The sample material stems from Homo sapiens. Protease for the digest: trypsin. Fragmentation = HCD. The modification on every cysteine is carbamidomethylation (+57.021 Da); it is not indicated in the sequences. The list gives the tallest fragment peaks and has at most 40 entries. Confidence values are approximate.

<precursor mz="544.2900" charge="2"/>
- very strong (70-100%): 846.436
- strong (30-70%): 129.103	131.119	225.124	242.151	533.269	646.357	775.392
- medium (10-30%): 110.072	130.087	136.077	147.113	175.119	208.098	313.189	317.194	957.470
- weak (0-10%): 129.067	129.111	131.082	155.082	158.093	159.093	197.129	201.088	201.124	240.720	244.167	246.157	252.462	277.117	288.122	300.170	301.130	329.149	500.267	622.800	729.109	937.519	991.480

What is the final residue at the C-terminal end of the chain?
Arginine (R).

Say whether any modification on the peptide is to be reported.
Yes, this peptide has deamidation on Q7.

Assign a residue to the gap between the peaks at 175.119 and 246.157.
The distance between the peaks is 71.038, which fits the residue mass of alanine (A), 71.037.

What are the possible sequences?
* LQAEISQ(deam)AAR | very high, 99%

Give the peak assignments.
158.093 is y1-NH3; 175.119 is y1; 201.088 is internal AE; 201.124 is internal IS; 225.124 is b2-NH3; 242.151 is b2; 246.157 is y2; 288.122 is internal SQ(deam)A; 300.170 is y3-NH3; 313.189 is b3; 317.194 is y3; 329.149 is internal QAE; 533.269 is y5; 646.357 is y6; 775.392 is y7; 846.436 is y8; 957.470 is y9-NH3

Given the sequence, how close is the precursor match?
-1.4 ppm, based on a calculated m/z of 544.2907.

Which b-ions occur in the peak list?
b2 and b3.

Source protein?
U4/U6 small nuclear ribonucleoprotein Prp3 (PRPF3, O43395), residues 351 to 360.